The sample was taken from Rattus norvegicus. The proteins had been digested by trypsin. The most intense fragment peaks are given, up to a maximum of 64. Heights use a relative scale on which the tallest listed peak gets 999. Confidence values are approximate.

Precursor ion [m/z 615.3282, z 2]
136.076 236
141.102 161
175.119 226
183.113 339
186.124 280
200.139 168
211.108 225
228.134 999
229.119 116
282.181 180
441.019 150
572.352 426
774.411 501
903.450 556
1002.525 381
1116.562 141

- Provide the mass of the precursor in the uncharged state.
  Computed: 1228.642 Da. Method: (m/z − 1.00728) × 2.

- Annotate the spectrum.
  {"175.119": "y1 +R", "572.352": "y5", "774.411": "y7 +SD", "903.450": "y8 +E", "1002.525": "y9 +V", "1116.562": "y10 +N", "228.134": "b2 +IN", "211.108": "b2-NH3", "200.139": "a2", "229.119": "internal VE"}

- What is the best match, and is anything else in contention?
  INVESDINGLR - 99%

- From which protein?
  Keratin, type I cytoskeletal 14 (Krt14, Q6IFV1), residues 219 to 229.